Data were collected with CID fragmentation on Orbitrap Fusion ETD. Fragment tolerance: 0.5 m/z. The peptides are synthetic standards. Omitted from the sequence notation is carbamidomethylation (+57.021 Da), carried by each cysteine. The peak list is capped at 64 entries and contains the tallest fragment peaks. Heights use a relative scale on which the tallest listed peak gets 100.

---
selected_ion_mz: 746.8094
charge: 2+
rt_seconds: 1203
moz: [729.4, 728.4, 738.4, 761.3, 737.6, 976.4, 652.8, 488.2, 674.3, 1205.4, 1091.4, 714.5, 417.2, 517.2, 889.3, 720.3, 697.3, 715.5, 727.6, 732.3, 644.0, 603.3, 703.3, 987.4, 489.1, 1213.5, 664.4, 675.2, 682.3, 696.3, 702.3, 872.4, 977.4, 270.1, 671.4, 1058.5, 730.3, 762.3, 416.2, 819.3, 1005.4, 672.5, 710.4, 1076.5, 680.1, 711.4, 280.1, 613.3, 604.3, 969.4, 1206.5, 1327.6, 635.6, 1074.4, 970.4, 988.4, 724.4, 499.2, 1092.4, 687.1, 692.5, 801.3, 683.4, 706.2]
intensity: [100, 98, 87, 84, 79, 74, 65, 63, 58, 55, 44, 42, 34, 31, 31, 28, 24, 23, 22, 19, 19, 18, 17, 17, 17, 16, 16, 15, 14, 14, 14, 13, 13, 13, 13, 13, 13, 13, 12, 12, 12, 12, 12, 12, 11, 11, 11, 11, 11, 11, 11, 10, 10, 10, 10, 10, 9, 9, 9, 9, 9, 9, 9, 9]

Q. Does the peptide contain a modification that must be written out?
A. Yes, specifically oxidation on M13.

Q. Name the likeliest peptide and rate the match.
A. TSVNDSQSWAHNM[Oxidation]
Posterior probability: 99%
Alternatives: -

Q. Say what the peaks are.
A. y6 761.3, p-H2O(2+) 737.6, y8 976.4, y11(2+) 652.8, y4 488.2, y5 674.3, y10 1205.4, y9 1091.4, y3 417.2, b5 517.2, y7 889.3, b7 732.3, y10(2+) 603.3, b9-H2O 987.4, y4 isotope 489.1, b11 1213.5, b12(2+) 664.4, y5 isotope 675.2, y12(2+) 696.3, y7-NH3 872.4, y8 isotope 977.4, b3-H2O 270.1, b10-H2O 1058.5, y6 isotope 762.3, b8 819.3, b9 1005.4, b10 1076.5, y2 280.1, y10 isotope 1206.5, b12 1327.6, y9-NH3 1074.4, b5-H2O 499.2, y9 isotope 1092.4, b8-H2O 801.3

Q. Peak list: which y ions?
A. y2, y3, y4, y5, y6, y7, y8, y9, y10, y11 and y12.

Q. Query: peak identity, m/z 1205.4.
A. m/z 1205.4 is due to y10, that is, the last 10 residues (NDSQSWAHNM), charge 1+.

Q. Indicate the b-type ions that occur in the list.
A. b5, b7, b8, b9, b10, b11 and b12.